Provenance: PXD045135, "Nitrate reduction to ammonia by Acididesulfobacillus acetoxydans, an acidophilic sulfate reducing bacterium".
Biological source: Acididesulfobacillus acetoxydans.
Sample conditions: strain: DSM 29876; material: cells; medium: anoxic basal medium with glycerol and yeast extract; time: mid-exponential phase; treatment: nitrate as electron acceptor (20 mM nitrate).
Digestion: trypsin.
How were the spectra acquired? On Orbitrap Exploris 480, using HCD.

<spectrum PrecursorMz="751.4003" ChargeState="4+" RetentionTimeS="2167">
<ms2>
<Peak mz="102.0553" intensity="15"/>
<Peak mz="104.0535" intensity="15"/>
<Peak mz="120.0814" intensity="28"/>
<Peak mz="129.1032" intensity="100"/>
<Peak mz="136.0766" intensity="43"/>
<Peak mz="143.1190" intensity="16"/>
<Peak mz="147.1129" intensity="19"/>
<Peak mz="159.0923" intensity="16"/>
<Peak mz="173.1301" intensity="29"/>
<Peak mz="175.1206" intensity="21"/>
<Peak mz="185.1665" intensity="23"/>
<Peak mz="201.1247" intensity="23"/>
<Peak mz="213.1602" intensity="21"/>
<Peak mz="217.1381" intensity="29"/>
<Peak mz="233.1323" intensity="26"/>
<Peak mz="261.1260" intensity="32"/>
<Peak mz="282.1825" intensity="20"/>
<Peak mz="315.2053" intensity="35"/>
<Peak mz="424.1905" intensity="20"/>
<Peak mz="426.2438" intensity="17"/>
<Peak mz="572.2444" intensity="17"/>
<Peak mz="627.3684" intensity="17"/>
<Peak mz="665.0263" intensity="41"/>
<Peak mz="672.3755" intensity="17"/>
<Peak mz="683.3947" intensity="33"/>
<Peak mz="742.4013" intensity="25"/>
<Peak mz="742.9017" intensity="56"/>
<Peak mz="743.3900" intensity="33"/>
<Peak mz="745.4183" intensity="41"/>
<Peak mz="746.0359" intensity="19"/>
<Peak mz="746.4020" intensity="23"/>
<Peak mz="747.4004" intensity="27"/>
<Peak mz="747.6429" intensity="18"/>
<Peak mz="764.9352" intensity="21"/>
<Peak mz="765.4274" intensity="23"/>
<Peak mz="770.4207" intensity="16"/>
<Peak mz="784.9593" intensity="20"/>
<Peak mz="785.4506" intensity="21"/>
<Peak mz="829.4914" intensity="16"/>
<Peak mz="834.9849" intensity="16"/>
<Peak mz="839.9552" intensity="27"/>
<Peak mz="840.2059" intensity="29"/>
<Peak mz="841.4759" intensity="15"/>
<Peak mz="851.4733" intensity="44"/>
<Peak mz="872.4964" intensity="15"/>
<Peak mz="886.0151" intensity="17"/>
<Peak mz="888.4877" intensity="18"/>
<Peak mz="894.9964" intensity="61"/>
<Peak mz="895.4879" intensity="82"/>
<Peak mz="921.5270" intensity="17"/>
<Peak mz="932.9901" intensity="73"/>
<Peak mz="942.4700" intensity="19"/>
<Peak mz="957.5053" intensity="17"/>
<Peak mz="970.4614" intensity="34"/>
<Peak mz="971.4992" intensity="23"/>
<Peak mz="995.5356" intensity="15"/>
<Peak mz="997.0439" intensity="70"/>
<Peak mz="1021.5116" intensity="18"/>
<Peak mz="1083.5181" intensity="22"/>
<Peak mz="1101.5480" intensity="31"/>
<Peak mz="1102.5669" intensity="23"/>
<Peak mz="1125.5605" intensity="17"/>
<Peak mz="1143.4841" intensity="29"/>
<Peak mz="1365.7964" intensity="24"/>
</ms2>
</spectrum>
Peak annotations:
672.3755  y6
743.3900  y7 +A
1365.7964  y13
683.3947  y13^2+
764.9352  y14^2+ +Y
894.9964  y16^2+ +PY
1101.5480  b9
201.1247  y2-NH3
1083.5181  b9-H2O
102.0553  immonium E
104.0535  immonium M
136.0766  immonium Y
159.0923  immonium W
Likeliest peptide: ALEWLKDNMIPYYPLGVQKAPEEVKA
Posterior probability: 60%
Measured neutral mass: 3001.572 Da